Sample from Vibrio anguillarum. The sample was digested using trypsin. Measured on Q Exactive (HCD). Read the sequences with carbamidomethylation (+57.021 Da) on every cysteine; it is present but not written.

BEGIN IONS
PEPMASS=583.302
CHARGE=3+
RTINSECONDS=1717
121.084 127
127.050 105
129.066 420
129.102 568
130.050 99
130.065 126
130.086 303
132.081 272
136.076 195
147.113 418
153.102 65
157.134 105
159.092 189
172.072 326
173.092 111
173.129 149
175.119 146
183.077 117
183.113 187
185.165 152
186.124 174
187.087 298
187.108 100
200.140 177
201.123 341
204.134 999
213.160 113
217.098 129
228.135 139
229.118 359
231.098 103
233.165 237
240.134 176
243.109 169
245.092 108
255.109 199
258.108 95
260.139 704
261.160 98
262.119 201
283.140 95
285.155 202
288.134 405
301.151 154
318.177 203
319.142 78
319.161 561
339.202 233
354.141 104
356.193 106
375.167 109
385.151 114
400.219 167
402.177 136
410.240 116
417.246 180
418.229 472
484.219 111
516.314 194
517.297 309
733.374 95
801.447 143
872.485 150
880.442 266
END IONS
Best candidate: FNGTVEVEAGNLVVN[+0.9840]GK (fairly high, 85%) or FNGTVEVEAGN[+0.9840]LVVNGK (very low, 5%)
The doubt is over which residue is modified.
Mods: deamidation on N15
Elemental formula: C76H122N20O27
Intensity explained: 41%
Cleavages seen: 9 of 16
Residues the ladder does not order: F1-N2, T4-E8, G10-L12
Interpreted peaks (top candidate): y1-H2O at 129.102; y1-NH3 at 130.086; y1 at 147.113; y2-H2O at 186.124; y2-NH3 at 187.108; y2 at 204.134; internal-AGN at 243.109; b2-NH3 at 245.092; internal-EAG at 258.108; b2 at 262.119; internal-GNL at 285.155; y3-H2O at 301.151; b3 at 319.142; y3 at 319.161; internal-AGNL at 356.193; y4-H2O at 400.219; b4-H2O at 402.177; y4 at 418.229; y5 at 517.297; y8 at 801.447; y9 at 872.485